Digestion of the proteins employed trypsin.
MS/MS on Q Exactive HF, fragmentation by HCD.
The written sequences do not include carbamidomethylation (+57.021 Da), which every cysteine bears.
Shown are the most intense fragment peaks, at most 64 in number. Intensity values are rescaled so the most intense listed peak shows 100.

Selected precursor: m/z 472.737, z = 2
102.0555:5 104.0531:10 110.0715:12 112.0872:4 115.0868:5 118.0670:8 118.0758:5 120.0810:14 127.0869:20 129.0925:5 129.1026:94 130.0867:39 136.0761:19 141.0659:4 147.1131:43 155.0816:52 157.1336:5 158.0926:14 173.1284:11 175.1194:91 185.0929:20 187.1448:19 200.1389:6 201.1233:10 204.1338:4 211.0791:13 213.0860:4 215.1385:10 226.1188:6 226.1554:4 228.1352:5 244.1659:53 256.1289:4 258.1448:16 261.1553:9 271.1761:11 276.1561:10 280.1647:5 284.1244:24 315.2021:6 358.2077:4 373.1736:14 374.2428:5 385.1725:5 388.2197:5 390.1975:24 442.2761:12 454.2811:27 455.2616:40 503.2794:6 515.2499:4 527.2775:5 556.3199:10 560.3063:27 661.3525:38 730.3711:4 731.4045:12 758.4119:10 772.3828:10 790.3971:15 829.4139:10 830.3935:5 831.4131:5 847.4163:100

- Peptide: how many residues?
  The peptide is 9 residues long.

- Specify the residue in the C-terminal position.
  K, lysine.

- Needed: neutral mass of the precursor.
  943.459 Da, from (m/z − 1.00728) × 2.

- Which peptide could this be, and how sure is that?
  {"PGETGLNEK": "almost certain"}

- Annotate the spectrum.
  {"147.11": "y1", "276.16": "y2", "390.20": "y3", "503.28": "y4", "560.31": "y5", "661.35": "y6", "790.40": "y7", "847.42": "y8", "155.08": "b2", "284.12": "b3", "385.17": "b4", "129.10": "y1-H2O", "130.09": "y1-NH3", "258.14": "y2-H2O", "373.17": "y3-NH3", "772.38": "y7-H2O", "829.41": "y8-H2O", "830.39": "y8-NH3", "127.09": "a2", "256.13": "a3", "200.14": "internal-LN-CO", "228.14": "internal-LN", "102.06": "immonium E"}